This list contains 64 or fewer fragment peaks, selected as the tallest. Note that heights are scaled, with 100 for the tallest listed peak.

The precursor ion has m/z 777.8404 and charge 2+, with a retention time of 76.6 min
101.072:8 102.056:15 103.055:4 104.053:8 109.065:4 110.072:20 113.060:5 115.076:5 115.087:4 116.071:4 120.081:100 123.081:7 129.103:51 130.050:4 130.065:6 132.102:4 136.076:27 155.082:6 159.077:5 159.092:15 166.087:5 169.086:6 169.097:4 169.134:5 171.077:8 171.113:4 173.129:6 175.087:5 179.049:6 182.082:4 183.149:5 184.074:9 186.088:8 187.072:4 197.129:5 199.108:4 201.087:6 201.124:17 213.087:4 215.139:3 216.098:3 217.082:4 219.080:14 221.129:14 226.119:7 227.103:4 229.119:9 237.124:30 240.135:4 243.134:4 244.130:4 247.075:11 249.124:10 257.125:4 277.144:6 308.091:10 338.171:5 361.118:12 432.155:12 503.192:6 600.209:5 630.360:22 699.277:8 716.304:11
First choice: DMNAANVGWNGSTFA (0.99)
Modified residues: none
Chemical formula: C66H95N19O23S
Theoretical neutral mass: 1553.6569 Da
Share of listed intensity explained: 38%
Backbone bonds with an ion: 7 of 14
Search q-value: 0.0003
From protein: Macrophage migration inhibitory factor (Mif, P34884)
Taxon: Mus musculus
Measured neutral mass: 1553.666 Da
Order not fixed by the main ion series: D1-M2, N6-V7, G8-S12, F14-A15
Ion assignments: 104.05 (Imm-M) | 120.08 (Imm-F) | 159.09 (Imm-W) | 219.08 (a2) | 237.12 (y2) | 247.08 (b2) | 257.13 (NAA internal) | 338.17 (y3) | 361.12 (b3) | 432.16 (b4) | 503.19 (b5) | 600.21 (b6-NH3) | 699.28 (b7-NH3) | 716.30 (b7)

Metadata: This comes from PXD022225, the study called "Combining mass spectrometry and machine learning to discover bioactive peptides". The sample comes from Mus musculus. The sample: material: brain; strain: C57BL/KS; genotype: Lepr db/+; health: lean control; time: age 15 weeks. Digestion: none; peptides measured without protease treatment. Frag. method: HCD.